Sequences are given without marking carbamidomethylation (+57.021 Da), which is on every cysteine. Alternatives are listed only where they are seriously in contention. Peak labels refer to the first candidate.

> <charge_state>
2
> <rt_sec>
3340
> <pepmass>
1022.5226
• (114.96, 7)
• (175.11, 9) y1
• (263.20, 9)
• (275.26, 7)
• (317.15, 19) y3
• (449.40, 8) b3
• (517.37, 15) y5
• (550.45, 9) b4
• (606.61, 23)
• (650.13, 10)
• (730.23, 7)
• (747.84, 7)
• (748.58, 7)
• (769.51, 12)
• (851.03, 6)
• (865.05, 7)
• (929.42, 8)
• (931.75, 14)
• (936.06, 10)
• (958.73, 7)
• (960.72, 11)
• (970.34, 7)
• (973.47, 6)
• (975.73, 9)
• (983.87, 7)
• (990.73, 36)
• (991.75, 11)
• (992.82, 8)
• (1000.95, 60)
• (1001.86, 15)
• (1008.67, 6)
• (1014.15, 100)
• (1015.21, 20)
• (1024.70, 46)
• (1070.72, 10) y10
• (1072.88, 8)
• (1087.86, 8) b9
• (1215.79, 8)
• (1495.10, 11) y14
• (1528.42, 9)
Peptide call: RYETPPTELPITEAEAAR (confidence 0.90)
Mods: none | Elemental formula: C89H142N24O31 | Monoisotopic mass: 2043.0273 Da | Precursor error: +1.6 ppm | Explained intensity: 15% | Backbone bonds with an ion: 7 of 17 | Organism: Methylorubrum extorquens

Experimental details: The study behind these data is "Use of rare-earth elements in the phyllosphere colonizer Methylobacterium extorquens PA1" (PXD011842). organism=Methylorubrum extorquens PA1. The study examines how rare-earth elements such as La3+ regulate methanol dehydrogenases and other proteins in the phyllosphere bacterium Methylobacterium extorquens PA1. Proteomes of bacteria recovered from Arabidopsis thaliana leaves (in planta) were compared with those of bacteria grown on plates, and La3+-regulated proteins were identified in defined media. Recorded for this sample: strain: PA1; material: bacterial cells. Protease: trypsin. Spectra from Orbitrap Fusion, fragmentation method HCD. The fragment scans are low resolution (about ±0.5 m/z).